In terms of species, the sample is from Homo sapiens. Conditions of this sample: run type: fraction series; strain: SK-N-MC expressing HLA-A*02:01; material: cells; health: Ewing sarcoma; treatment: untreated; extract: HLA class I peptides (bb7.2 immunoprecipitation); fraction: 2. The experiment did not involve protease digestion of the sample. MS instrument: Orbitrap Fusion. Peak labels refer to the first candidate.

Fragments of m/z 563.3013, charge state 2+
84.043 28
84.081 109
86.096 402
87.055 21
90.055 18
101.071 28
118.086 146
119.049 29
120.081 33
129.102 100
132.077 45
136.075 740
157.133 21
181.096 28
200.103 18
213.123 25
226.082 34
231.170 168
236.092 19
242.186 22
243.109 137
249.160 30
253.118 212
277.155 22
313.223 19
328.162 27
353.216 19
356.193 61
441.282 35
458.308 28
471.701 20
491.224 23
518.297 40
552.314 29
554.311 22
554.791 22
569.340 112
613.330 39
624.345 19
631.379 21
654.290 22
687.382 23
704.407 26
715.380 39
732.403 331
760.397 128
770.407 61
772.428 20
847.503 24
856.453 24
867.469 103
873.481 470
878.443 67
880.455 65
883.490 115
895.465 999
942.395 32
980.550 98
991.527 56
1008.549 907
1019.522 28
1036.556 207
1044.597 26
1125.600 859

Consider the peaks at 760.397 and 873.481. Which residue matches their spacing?
The spacing of 113.084 matches leucine or isoleucine (L/I), whose residue mass is 113.084.

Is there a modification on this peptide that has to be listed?
No modifications to list.

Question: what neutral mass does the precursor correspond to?
1124.588 Da, from (m/z − 1.00728) × 2.

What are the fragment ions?
* 90.06 = y1
* 253.12 = y2
* 770.41 = y6
* 883.49 = y7
* 243.11 = b2
* 356.19 = b3
* 613.33 = b5
* 760.40 = b6
* 873.48 = b7
* 226.08 = b2-NH3
* 856.45 = b7-NH3
* 1019.52 = b8-NH3
* 87.06 = a1
* 732.40 = a6
* 554.79 = prec-NH3^2+
* 1125.60 = prec
* 518.30 = internal-IKEF
* 84.04 = imm. E-H2O
* 84.08 = imm. K-NH3
* 86.10 = imm. L/I
* 101.07 = imm. Q
* 120.08 = imm. F
* 136.08 = imm. Y

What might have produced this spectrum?
NQIKEFIYA
Conf.: almost certain
Alternatives: none

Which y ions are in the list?
y1, y2, y6 and y7.

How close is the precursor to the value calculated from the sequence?
Computed m/z 563.3006, giving +1.3 ppm error.